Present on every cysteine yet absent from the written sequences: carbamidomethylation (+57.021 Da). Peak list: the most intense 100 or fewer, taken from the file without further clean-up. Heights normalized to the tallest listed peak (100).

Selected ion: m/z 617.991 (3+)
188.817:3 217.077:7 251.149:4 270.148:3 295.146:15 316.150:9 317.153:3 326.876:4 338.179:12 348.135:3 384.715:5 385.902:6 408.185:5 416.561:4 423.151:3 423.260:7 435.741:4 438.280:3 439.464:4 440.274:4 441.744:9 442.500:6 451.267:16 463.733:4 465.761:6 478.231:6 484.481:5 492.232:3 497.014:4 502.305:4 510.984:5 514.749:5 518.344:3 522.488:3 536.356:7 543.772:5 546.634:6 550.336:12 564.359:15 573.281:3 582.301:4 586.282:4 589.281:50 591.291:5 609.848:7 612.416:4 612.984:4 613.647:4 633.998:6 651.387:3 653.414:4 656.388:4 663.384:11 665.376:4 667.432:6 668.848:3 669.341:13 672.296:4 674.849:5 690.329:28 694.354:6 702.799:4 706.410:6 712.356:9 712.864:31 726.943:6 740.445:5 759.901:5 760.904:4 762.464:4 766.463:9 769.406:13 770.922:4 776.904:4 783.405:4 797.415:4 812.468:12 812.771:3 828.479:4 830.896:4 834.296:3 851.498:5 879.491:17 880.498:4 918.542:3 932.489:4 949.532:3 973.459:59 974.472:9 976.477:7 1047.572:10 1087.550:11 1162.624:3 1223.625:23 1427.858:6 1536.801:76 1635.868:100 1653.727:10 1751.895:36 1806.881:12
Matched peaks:
492.23	y4
589.28	y5 +P
295.15	y5++
690.33	y6 +T
973.46	y8 +PW
543.77	y9++ +L
668.85	y11++ +LH
712.36	y12++ +S
1536.80	y13 +L
1635.87	y14 +V
316.15	b3 +TDV
879.49	b8
1162.62	b10 +PW
478.23	y8-H2O++
759.90	y13-H2O++
851.50	a8
251.15	internal-LH
338.18	internal-SLH
451.27	internal-LSLH
317.15	b3 M+1
880.50	b8 M+1
Sequence: TDVLSLHLPWTPETDK
Assignment confidence: confident
Modifications: none | Chemical formula: C84H130N20O27 | Bonds covered: 9 of 15 | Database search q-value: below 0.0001 | Order taken from the database: T1-D2, L6-H7, P9-W10, E13-K16

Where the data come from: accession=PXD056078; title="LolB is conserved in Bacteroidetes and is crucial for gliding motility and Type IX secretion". Sample species: Flavobacterium johnsoniae. The digestion used trypsin. Data were collected on timsTOF Pro.